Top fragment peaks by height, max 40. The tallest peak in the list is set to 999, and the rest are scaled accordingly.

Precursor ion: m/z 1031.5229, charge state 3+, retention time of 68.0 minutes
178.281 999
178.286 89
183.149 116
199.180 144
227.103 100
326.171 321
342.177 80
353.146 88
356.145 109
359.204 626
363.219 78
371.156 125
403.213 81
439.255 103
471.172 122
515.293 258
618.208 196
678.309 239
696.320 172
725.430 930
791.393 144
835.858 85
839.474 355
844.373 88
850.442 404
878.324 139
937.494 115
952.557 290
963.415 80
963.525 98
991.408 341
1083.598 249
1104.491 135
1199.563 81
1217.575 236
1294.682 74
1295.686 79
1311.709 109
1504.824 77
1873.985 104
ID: ILPEEDM[Oxidation]PFLPDGTPIDIMLNPLGVPSR, probability 80% or ILPEEDMPYLPDGTPIDIMLNPLGVPSR, probability 10%
Different peptides fit this precursor.
Neutral mass: 3091.547 Da
Peak identities (best match): 199.180: a2; 227.103: internal PE; 326.171: internal LPD; 342.177: y3-NH3; 356.145: internal PEE; 359.204: y3; 363.219: y7++; 371.156: internal PDGT; 439.255: internal PIDI; 471.172: internal PEED; 515.293: y5; 618.208: internal PEEDM[Oxidation]; 725.430: y7; 839.474: y8; 844.373: b7; 937.494: y18-H2O++; 952.557: y9; 1083.598: y10; 1294.682: y12-NH3; 1295.686: y12-NH3 M+1; 1311.709: y12; 1504.824: y14-NH3; 1873.985: y18-H2O

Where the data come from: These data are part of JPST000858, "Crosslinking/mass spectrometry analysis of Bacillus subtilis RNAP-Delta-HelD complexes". Recorded for this sample: organism: Bacillus subtilis; material: purified RNA polymerase complex; genotype: RNAP from helD and rpoE (delta) deletion strain; treatment: none (RNAP alone); extract: SEC-enriched crosslinked peptides; fraction: SEC fraction 5. Digestion enzyme: trypsin. What were the spectra measured on? Orbitrap Fusion Lumos.